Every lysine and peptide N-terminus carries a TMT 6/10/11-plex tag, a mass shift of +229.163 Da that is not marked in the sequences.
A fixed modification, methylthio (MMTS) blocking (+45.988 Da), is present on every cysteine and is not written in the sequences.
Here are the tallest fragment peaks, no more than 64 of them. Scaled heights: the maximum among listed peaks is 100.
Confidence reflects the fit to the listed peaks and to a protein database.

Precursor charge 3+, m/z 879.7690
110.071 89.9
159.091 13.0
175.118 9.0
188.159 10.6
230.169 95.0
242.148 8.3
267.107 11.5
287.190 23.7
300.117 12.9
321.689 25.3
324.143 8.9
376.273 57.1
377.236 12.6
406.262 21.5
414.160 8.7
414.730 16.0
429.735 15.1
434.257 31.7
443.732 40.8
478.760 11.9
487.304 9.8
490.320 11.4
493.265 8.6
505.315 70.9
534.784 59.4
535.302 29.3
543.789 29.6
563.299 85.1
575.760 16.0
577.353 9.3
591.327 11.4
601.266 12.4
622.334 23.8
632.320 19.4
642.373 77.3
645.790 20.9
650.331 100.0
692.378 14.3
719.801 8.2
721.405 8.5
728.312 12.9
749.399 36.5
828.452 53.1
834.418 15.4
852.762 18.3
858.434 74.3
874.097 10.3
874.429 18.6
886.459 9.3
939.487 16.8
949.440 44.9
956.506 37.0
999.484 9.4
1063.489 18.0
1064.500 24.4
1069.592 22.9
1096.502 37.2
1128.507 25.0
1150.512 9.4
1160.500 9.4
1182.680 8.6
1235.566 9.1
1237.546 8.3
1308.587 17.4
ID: GFESPSDNSSAM(ox)LLQWHEK
Chance of being right: 99%
Theoretical neutral mass: 2636.2946 Da | Precursor mass error: -3.6 ppm
Peak annotations:
  376.273 y1
  505.315 y2
  642.373 y3
  321.689 y3++
  828.452 y4
  414.730 y4++
  956.506 y5
  478.760 y5++
  1069.592 y6
  535.302 y6++
  1182.680 y7
  287.190 b1
  434.257 b2
  563.299 b3
  650.331 b4
  834.418 b6
  949.440 b7
  1063.489 b8
  1150.512 b9
  1237.546 b10
  1308.587 b11
  487.304 y2-H2O
  939.487 y5-NH3
  632.320 b4-H2O
  406.262 a2
  622.334 a4
  858.434 p-CH4SO+++
  874.097 p-NH3+++
  242.148 internal-LQ
  267.107 internal-HE
  300.117 internal-PSD
  324.143 internal-WH
  414.160 internal-PSDN
  110.071 immonium H
  159.091 immonium W
  230.169 intact tag
  874.429 p-NH3+++ isotope

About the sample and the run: Organisms in this study: Mus musculus and Rattus norvegicus. Enzymatic digestion was performed using trypsin. MS instrument: Q Exactive HF.